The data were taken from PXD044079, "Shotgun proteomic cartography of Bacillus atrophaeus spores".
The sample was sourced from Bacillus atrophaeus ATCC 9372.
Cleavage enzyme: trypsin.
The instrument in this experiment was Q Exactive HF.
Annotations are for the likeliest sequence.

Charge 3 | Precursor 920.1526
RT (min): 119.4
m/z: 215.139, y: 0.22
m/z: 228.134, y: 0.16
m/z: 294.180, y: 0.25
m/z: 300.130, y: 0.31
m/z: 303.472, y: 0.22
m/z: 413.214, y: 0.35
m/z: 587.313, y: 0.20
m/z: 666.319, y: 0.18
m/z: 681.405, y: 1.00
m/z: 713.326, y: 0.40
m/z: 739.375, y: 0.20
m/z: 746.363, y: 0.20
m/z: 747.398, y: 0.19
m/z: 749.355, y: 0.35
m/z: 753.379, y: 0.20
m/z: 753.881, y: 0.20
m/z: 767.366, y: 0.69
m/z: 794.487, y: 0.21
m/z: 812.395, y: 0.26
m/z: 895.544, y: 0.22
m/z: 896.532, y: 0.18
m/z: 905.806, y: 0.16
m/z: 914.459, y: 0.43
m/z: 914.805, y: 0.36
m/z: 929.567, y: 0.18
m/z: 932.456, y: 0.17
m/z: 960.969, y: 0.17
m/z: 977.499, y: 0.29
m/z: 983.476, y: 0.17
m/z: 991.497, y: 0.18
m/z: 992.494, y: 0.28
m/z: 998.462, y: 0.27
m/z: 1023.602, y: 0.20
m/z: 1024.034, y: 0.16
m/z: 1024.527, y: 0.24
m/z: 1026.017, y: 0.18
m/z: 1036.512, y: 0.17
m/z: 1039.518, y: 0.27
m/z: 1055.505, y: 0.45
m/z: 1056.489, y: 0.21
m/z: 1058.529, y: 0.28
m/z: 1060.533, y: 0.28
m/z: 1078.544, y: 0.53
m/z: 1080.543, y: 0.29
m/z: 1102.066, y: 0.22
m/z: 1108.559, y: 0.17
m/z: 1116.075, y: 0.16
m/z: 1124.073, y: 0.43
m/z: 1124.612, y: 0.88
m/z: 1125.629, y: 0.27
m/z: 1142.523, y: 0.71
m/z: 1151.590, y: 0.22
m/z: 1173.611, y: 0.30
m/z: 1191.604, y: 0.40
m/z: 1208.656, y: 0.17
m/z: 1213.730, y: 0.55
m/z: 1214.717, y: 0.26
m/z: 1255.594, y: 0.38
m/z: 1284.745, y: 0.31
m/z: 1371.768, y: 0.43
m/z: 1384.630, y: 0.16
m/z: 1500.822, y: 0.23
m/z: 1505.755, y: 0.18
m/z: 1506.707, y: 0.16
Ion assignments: 300.130 is b(3); 413.214 is b(4); 681.405 is y(7); 794.487 is y(8); 895.544 is y(9); 914.459 is precursor-NH3^3; 1023.602 is y(10); 1024.034 is y(19)^2; 1024.527 is y(19)^2 M+1; 1124.073 is y(21)^2; 1173.611 is y(22)^2
Candidate: NANLVSIINNETLTVTQTIPLAGAPR and a calcium ion in place of two protons (+37.947 Da), position not fixed by the fragments
Probability correct: 0.40